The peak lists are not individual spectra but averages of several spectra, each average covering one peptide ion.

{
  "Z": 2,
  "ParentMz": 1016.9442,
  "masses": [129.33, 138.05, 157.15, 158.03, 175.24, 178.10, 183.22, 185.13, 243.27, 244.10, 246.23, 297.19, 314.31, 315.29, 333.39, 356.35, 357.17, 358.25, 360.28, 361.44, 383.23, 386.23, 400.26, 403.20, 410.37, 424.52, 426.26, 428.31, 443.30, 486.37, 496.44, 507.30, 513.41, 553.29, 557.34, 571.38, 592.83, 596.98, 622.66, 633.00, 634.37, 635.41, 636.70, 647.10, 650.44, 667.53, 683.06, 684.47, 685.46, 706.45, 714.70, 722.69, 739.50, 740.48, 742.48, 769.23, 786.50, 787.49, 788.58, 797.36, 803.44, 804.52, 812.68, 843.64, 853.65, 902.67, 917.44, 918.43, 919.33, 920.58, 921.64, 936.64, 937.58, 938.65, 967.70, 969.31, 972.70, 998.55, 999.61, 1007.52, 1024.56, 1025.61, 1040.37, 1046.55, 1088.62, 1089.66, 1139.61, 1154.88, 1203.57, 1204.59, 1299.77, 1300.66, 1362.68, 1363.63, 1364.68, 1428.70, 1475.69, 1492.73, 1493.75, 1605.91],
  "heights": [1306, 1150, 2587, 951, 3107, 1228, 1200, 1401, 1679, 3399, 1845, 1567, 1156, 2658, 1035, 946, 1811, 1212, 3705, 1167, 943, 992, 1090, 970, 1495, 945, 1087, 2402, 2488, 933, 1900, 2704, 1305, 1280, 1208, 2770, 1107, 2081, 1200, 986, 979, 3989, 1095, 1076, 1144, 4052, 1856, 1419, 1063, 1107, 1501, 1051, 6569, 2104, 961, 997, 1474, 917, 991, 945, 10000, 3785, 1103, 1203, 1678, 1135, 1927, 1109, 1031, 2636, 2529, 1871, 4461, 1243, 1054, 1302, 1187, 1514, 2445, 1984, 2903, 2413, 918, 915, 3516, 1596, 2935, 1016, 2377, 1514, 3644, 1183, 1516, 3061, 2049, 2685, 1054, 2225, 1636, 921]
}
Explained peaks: 175.24 [y1]; 246.23 [y2]; 360.28 [y3]; 507.30 [y4]; 635.41 [y5]; 706.45 [y6]; 803.44 [y7]; 917.44 [y8]; 1088.62 [y10]; 1203.57 [y11]; 1363.63 [y12]; 1492.73 [y13]; 185.13 [b2]; 357.17 [b4]; 428.31 [b5]; 1475.69 [y13-NH3]; 410.37 [b5-H2O]; 400.26 [a5]; 513.41 [a6]; 157.15 [y1-H2O or a2]; 361.44 [y3 isotope]; 804.52 [y7 isotope]; 918.43 [y8 isotope]; 1089.66 [y10 isotope]; 1204.59 [y11 isotope]; 1364.68 [y12 isotope]; 1493.75 [y13 isotope]
Proposed sequence: AIN[Deamidated]GALEC[Carbamidomethyl]N[Deamidated]GNNPAQM[Oxidation]NAR - 0.85; alternatively AIN[Deamidated]GALEC[Carbamidomethyl]NGN[Deamidated]NPAQM[Oxidation]NAR - 0.05
The fragments leave the site open.
Modifications: deamidation on N3, carbamidomethylation on C8, deamidation on N9 and oxidation on M16 | Chemical formula: C79H129N27O32S2 | Monoisotopic mass: 2031.8738 Da | Matched intensity: 35% | Bond coverage: 15 of 18 | Residues the ladder does not order: A1-I2, N3-G4, G10-N11

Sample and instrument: The analysed material came from Zea mays. The fragments were produced by HCD. Low-resolution MS/MS; allow 0.5 m/z on fragment masses.